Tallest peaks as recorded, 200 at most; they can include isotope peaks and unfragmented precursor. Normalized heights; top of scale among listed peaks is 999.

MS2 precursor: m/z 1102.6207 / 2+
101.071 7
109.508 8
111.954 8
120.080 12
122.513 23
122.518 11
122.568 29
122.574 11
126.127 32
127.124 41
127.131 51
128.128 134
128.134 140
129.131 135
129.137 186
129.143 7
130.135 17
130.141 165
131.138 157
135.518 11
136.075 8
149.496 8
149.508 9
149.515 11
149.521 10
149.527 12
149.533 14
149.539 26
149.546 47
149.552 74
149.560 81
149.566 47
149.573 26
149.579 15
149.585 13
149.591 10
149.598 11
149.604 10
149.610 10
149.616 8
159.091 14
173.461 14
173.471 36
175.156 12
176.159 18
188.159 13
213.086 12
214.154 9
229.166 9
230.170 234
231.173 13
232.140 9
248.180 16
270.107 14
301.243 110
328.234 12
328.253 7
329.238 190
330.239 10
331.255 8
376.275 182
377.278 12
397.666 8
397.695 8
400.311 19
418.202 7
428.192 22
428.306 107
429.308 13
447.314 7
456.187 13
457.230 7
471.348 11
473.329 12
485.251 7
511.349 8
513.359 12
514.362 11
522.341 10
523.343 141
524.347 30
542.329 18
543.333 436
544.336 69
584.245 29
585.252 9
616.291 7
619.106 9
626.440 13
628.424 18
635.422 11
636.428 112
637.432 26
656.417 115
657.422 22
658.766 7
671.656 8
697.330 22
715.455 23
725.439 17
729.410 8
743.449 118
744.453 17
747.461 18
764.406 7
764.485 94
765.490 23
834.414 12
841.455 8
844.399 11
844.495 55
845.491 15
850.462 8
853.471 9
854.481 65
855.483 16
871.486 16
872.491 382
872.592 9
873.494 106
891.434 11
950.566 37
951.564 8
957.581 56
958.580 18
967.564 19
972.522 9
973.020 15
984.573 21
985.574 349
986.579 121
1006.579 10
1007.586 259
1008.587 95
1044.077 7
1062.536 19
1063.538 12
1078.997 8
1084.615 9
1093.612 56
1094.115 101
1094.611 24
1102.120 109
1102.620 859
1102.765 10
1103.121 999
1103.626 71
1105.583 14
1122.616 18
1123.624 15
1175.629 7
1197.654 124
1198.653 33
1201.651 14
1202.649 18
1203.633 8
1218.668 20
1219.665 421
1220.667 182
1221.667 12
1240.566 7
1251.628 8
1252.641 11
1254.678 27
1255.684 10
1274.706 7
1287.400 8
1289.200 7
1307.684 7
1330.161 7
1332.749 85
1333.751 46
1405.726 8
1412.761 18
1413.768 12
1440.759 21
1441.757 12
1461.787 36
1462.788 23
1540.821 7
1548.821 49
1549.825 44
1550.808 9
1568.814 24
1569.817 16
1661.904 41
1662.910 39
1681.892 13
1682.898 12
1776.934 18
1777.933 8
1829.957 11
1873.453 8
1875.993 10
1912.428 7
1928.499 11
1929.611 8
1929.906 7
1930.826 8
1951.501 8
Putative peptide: [+229.1629]-VVDLSELPDGWQLFK[+229.1629]
Assignment confidence: confident, 99%
Modified residues: a TMT 6/10/11-plex tag on the N-terminus and a TMT 6/10/11-plex tag on K15
Calculated mass: 2203.2295 Da
Backbone bonds with an ion: 14 of 14
Source protein: Phosphoglycerate mutase family-like protein (CTHT_0044310, G0S927)
Protein positions: 117-131
Marked peaks:
parent 2+ isotope 1103.121
parent 2+ 1102.620
b3 543.333
y8 1219.665
b6 872.491
b7 985.574
y6 1007.586
whole tag 230.170
b1 329.238
reporter ion 129.137
y8 isotope 1220.667
y1 376.275
reporter ion 130.141
reporter ion 131.138
y2 523.343
reporter ion 128.134
reporter ion 129.131
reporter ion 128.128
b9 1197.654
b7 isotope 986.579
b5 743.449
b4 656.417
y3 636.428
a1 301.243
b2 428.306
b6 isotope 873.494
parent-NH3 2+ 1094.115
y6 isotope 1008.587
y4 764.485
y9 1332.749
parent 2+ 2nd isotope 1103.626
b3 isotope 544.336
b6-H2O 854.481
a7 957.581
parent-H2O 2+ 1093.612
a6 844.495
reporter ion 127.131
y11 1548.821
y9 isotope 1333.751
y11 isotope 1549.825
y12 1661.904
reporter ion 127.124
y12 isotope 1662.910
y5 950.566
y10 1461.787
b9 isotope 1198.653
reporter ion 126.127
y2 isotope 524.347
int. PDGWQ 584.245
b10 1254.678
y3 isotope 637.432
b12 1568.814
parent-NH3 2+ isotope 1094.611
y10 isotope 1462.788
a5 715.455
y4 isotope 765.490
b4 isotope 657.422
int. PDGWQL 697.330
b11 1440.759
a2 400.311
b7-H2O 967.564
a4 628.424
y13 1776.934
y4-NH3 747.461
a7 isotope 958.580
a11 1412.761
y8-NH3 1202.649
y7 1122.616
reporter ion 130.135
b5-H2O 725.439
b5 isotope 744.453
b6-H2O isotope 855.483
b12 isotope 1569.817
y7 isotope 1123.624
a6 isotope 845.491
y7-NH3 1105.583
immonium W 159.091
int. PDG 270.107
y8-H2O 1201.651
b13 1681.892
b2 isotope 429.308
whole tag isotope 231.173
int. PDGW 456.187
y1 isotope 377.278
y8 2nd isotope 1221.667
b13 isotope 1682.898
b11 isotope 1441.757
a11 isotope 1413.768
immonium F 120.080
int. PD 213.086
b10 isotope 1255.684
b1 isotope 330.239
y14 1875.993
b12-H2O 1550.808
int. PDGWQ isotope 585.252
y5 isotope 951.564
y13 isotope 1777.933
reporter ion 129.143
int. GWQL 485.251
immonium Q 101.071
a12 1540.821

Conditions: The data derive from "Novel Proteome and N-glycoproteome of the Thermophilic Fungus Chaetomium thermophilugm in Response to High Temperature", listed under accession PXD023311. Species: Thermochaetoides thermophila. Conditions of this sample: strain: CGMCC 3.17990; material: mycelium; medium: CCM medium; time: 3 days growth; temperature: 30, 50 and 55 °C mixed in one TMT set; fraction: 9. The protein sample was treated with trypsin for digestion. MS/MS on Q Exactive Plus, fragmentation by HCD.